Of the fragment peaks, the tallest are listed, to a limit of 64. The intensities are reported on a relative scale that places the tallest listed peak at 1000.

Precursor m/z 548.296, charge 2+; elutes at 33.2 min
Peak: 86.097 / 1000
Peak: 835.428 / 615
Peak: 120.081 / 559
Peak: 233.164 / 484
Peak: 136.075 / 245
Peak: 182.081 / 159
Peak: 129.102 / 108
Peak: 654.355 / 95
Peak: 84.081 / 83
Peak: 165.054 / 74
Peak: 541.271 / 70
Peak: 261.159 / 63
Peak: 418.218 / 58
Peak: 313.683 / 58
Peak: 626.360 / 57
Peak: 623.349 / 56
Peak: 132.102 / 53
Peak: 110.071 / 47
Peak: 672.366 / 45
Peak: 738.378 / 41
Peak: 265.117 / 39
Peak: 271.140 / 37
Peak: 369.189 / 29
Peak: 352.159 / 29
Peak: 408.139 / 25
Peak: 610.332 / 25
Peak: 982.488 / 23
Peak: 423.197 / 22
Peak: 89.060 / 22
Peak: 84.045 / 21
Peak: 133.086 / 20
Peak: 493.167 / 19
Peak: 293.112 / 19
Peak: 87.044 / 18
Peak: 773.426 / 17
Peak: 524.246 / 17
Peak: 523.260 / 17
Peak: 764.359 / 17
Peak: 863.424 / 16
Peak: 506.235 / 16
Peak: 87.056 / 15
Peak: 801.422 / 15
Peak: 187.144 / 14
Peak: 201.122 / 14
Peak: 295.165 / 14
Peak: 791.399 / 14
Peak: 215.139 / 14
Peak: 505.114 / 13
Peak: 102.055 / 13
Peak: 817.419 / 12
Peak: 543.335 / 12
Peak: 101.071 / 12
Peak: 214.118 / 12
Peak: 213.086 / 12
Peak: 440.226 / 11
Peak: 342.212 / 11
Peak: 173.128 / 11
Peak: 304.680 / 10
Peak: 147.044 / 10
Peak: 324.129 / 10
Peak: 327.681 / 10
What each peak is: 182.08 [y_1] | 295.17 [y_2] | 623.35 [y_5] | 738.38 [y_6] | 835.43 [y_7] | 418.22 [y_7++] | 982.49 [y_8] | 261.16 [b_2] | 801.42 [b_7] | 817.42 [y_7-H2O] | 233.16 [a_2] | 773.43 [a_7] | 187.14 [internal-TL-CO] | 213.09 [internal-PD] | 215.14 [internal-TL] | 369.19 [internal-PDR] | 440.23 [internal-PDRA] | 541.27 [internal-PDRAT] | 654.36 [internal-PDRATL] | 86.10 [imm L/I] | 120.08 [imm F] | 136.08 [imm Y]
Shortlist: {"IFPDRATLY": "confident"}
Modified residues: none
Elemental formula: C52H78N12O14
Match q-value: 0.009
From protein: Protein arginine N-methyltransferase 1 (PRMT1, Q99873)
Position in protein: 191-199
Organism: Homo sapiens

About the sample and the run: Source species: Homo sapiens. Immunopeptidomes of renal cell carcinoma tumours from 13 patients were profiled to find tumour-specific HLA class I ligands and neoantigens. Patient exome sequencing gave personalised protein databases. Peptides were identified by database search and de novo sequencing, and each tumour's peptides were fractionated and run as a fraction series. Experimental condition: material: kidney tumour tissue; clinical group: renal cell carcinoma; extract: HLA class I immunopeptides (W6/32 immunoprecipitation); fraction: 3. No protease step here; the peptides were measured undigested. The peptides were measured on Q Exactive HF.